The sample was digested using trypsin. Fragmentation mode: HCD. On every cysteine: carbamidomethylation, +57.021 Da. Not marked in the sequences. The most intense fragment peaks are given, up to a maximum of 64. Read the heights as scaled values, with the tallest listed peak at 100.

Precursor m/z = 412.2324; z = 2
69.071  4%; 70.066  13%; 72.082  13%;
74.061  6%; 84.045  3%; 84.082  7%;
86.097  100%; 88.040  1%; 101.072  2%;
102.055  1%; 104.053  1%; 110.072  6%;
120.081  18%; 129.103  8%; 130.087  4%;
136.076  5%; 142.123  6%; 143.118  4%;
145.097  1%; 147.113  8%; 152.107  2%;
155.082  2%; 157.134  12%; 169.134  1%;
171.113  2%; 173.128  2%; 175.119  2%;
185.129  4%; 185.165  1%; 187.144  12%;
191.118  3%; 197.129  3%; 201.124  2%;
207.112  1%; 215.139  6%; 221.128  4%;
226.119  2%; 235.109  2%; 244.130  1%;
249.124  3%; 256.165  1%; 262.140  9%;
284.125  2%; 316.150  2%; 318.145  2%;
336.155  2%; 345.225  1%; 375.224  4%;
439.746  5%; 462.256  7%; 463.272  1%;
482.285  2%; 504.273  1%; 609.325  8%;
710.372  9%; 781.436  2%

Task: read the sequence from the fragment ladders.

The precursor sits at m/z 412.2324 with charge 2+, so the neutral mass is 822.450 Da.

Start at 19.018 (water plus a proton) and follow the y series from the C-terminus:
y1 147.113: +128.095 = K
y2 262.140: +115.027 = D
y3 375.224: +113.084 = L/I
y4 462.256: +87.032 = S
y5 609.325: +147.069 = F
y6 710.372: +101.047 = T
The last y ion falls 113.09 short of MH+, which corresponds to L/I

Spectrum assigned to ITFSLDK (calc. 822.449 Da). The masses do not tell L from I, so that choice is not read from the ladders.

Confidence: almost certain, 99%
Fragment annotation: 147.113 y_1 +K, 262.140 y_2 +D, 375.224 y_3 +L, 462.256 y_4 +S, 609.325 y_5 +F, 710.372 y_6 +T, 215.139 b_2 +IT, 129.103 y_1-H2O, 130.087 y_1-NH3, 244.130 y_2-H2O, 197.129 b_2-H2O, 187.144 a_2, 173.128 int(SL-CO), 201.124 int(SL), 207.112 int(FS-CO), 221.128 int(TF-CO), 235.109 int(FS), 249.124 int(TF), 316.150 int(SLD), 318.145 int(TFS-H2O), 336.155 int(TFS), 74.061 immonium T, 84.082 immonium K-NH3, 86.097 immonium L/I, 88.040 immonium D, 120.081 immonium F